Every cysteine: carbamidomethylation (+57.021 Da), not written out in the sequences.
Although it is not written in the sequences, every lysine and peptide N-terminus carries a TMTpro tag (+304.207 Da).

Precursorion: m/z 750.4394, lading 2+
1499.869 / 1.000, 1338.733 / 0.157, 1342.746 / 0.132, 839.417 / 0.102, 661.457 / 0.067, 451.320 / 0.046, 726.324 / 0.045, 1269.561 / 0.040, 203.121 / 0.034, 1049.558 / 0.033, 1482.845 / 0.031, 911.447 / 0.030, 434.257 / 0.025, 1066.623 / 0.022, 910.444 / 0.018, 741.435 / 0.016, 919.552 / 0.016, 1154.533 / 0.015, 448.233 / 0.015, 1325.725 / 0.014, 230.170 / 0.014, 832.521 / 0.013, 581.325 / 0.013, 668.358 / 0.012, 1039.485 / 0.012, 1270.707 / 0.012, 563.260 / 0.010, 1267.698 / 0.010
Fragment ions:
434.26 b1
451.32 y1
581.33 b2
661.46 y3
668.36 b3
741.44 prec-H2O++
832.52 y5
839.42 b5
919.55 y6
1049.56 b7
1066.62 y7
1499.87 prec
Candidate sequences: {"EFSGNPIK": 0.99}
PTMs: only the fixed ones
Formula: C56[13C]14H112N12[15N]4O19
Monoisotopic mass: 1498.8641 Da
Share of listed intensity explained: 70%
Observed mass: 1498.864 Da

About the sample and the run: The biological source of the sample is Rattus norvegicus. Sample conditions: material: hippocampus; time: aged (70 weeks old at start); tmt mix: ethanol gavage and water gavage rats; fraction: 4. Enzyme used for proteolysis: trypsin. Tandem mass spectra were obtained on Q Exactive HF.